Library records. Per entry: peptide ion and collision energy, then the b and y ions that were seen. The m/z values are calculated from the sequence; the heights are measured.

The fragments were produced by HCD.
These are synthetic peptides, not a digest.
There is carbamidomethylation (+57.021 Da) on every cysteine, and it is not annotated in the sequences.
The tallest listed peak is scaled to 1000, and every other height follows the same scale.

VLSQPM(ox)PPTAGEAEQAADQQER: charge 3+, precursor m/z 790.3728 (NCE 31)
- 175.119; 547 y1
- 213.160; 288 b2
- 300.192; 114 b3
- 304.162; 244 y2
- 409.194; 31 y7^2
- 428.250; 161 b4
- 432.220; 332 y3
- 473.223; 154 y8^2
- 525.303; 75 b5
- 560.279; 337 y4
- 573.263; 75 y10^2
- 672.339; 465 b6
- 675.306; 578 y5
- 746.343; 1000 y6
- 769.391; 54 b7
- 800.864; 25 y15^2
- 817.380; 857 y7
- 849.390; 723 y16^2
- 866.444; 17 b8
- 922.908; 39 y17^2
- 945.438; 574 y8
- 967.492; 84 b9
- 971.434; 40 y18^2
- 1035.463; 22 y19^2
- 1038.529; 92 b10
- 1074.481; 266 y9
- 1095.550; 17 b11
- 1135.521; 16 y21^2
- 1145.518; 188 y10
- 1274.561; 36 y11
- 1295.630; 74 b13
- 1331.582; 21 y12
- 1402.619; 61 y13
- 1424.673; 15 b14
- 1503.667; 9 y14

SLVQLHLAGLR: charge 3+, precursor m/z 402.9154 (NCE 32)
- 175.119; 251 y1
- 201.123; 576 b2
- 265.176; 24 y5^2
- 288.203; 82 y2
- 300.192; 16 b3
- 333.706; 262 y6^2
- 345.224; 220 y3
- 390.248; 284 y7^2
- 396.242; 31 b7^2
- 416.262; 317 y4
- 454.277; 148 y8^2
- 460.272; 38 b9^2
- 503.811; 1000 y9^2
- 529.346; 518 y5
- 666.405; 510 y6
- 779.489; 379 y7
- 919.536; 23 b9

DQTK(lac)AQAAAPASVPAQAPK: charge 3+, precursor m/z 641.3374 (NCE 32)
- 147.113; 34 y1
- 158.105; 3 y3^2
- 244.093; 130 b2
- 244.166; 158 y2
- 273.132; 2 b4^2
- 306.179; 115 y6^2
- 308.650; 37 b5^2
- 315.203; 80 y3
- 345.140; 43 b3
- 355.713; 6 y7^2
- 372.680; 233 b6^2
- 408.198; 438 b7^2
- 434.748; 1 y9^2
- 443.261; 46 y4
- 443.717; 117 b8^2
- 479.235; 32 b9^2
- 483.274; 426 y10^2
- 514.298; 38 y5
- 518.793; 32 y11^2
- 527.762; 3 b10^2
- 545.257; 65 b4
- 611.351; 1000 y6
- 616.294; 120 b5
- 689.378; 1 y15^2
- 710.420; 95 y7
- 744.352; 134 b6
- 797.452; 342 y8
- 804.405; 1 b16^2
- 815.389; 220 b7
- 868.489; 208 y9
- 886.427; 112 b8
- 888.450; 9 b18^2
- 957.464; 135 b9
- 965.541; 621 y10
- 1036.579; 61 y11
- 1054.516; 1 b10
- 1107.616; 17 y12
- 1125.553; 1 b11
- 1178.653; 2 y13
- 1212.585; 1 b12
- 1377.749; 1 y15

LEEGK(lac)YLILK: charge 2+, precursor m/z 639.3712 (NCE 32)
- 147.113; 871 y1
- 243.134; 1000 b2
- 260.197; 487 y2
- 325.218; 67 y5^2
- 373.281; 195 y3
- 425.276; 87 y6^2
- 429.198; 31 b4
- 486.365; 198 y4
- 629.314; 63 b5
- 649.428; 217 y5
- 792.377; 12 b6
- 849.544; 51 y6
- 905.461; 93 b7
- 906.566; 424 y7
- 1035.609; 636 y8
- 1164.651; 168 y9

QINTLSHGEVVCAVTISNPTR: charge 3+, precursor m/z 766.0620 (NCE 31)
- 175.119; 494 y1
- 242.150; 115 b2
- 356.193; 217 b3
- 373.219; 166 y3
- 457.241; 40 b4
- 487.262; 162 y4
- 540.278; 341 b10^2
- 559.785; 102 y10^2
- 574.294; 754 y5
- 589.812; 85 b11^2
- 687.378; 717 y6
- 705.346; 179 b13^2
- 788.426; 1000 y7
- 794.416; 37 b7
- 820.415; 59 y15^2
- 887.495; 256 y8
- 958.532; 222 y9
- 1061.533; 18 b20^2
- 1079.548; 66 b10
- 1118.562; 278 y10
- 1178.616; 69 b11
- 1217.631; 253 y11
- 1409.684; 21 b13
- 1445.742; 30 y13